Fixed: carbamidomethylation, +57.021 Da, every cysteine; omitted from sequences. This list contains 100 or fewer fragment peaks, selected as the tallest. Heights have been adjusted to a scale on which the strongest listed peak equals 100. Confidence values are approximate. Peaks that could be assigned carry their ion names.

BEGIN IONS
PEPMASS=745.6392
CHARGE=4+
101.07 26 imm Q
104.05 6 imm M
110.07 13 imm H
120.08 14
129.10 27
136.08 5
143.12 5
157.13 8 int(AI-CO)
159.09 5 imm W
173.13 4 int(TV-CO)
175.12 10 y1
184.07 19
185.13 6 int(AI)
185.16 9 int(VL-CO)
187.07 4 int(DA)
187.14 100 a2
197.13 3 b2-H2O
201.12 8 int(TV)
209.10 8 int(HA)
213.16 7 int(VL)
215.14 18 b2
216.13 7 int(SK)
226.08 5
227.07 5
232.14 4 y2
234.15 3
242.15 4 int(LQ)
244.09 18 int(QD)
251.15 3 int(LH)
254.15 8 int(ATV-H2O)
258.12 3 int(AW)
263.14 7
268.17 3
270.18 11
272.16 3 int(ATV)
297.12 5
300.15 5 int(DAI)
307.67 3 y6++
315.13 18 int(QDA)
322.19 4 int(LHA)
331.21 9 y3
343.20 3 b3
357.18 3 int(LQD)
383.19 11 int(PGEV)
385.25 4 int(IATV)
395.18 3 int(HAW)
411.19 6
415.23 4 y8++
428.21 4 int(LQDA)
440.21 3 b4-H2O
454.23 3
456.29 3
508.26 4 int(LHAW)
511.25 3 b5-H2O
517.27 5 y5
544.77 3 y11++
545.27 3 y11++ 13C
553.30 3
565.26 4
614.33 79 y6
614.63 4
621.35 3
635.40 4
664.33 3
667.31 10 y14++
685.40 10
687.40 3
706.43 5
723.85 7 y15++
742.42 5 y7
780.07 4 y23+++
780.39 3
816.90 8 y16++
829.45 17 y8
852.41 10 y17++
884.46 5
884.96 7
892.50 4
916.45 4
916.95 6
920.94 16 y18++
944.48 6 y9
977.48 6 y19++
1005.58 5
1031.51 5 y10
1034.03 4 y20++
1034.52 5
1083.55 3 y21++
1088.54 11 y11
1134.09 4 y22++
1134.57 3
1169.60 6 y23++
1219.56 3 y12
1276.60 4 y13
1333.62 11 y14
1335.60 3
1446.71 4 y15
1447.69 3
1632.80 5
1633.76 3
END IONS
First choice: TLQDAIATVLLHAWLGGMGSDSKPGEVGR
How sure: very strong
Alternatives: none close
Mods: none; Chemical formula: C130H211N37O41S; Calculated mass: 2978.5284 Da; Mass error: -0.2 ppm; Protein match: Recombination hotspot-binding protein (tsn, Q1K6Z0); Residues whose order the peaks leave open: T1-L2, D4-I6, G25-E26

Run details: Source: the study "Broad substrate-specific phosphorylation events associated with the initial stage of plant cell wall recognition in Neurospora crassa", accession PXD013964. The sample analysed here came from Neurospora crassa. Experimental condition: strain: FGSC 2489; genotype: wild type; medium: Vogel's salts, pre-grown on 2% sucrose; treatment: glucomannodextrins; dose: 2 mM; time: 2 minute. Enzymatic digestion was performed using trypsin. Mass spectrometer used: Q Exactive.